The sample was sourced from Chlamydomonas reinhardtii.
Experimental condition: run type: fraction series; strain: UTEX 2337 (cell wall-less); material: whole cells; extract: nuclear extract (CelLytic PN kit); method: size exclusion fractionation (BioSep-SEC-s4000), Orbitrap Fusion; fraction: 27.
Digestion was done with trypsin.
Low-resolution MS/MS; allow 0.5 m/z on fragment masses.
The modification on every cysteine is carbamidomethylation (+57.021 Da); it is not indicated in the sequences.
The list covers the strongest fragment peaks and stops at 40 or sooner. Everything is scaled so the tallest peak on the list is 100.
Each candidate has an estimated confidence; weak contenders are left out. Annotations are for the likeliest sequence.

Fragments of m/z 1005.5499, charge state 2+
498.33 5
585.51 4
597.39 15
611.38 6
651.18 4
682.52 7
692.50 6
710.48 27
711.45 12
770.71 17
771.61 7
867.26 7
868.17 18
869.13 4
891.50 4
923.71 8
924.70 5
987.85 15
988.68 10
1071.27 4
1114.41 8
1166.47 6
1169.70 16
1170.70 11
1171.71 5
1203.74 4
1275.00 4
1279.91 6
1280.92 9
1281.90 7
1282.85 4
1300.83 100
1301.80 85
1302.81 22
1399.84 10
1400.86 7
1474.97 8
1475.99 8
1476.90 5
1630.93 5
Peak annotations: {"1203.74": "y(12)", "1300.83": "y(13) +P", "651.18": "y(13) 2+", "1399.84": "y(14) +V", "611.38": "b(6)", "710.48": "b(7) +V", "1280.92": "b(13)", "891.50": "y(18)-H2O 2+", "692.50": "b(7)-H2O", "682.52": "a(7)", "711.45": "b(7) iso1", "1281.90": "b(13) iso1", "1301.80": "y(13) iso1", "1400.86": "y(14) iso1"}
First choice: IPAVTEVPPFSAAANAVLDK
Probability correct: 60%
Lower-ranked matches: something unlisted 40%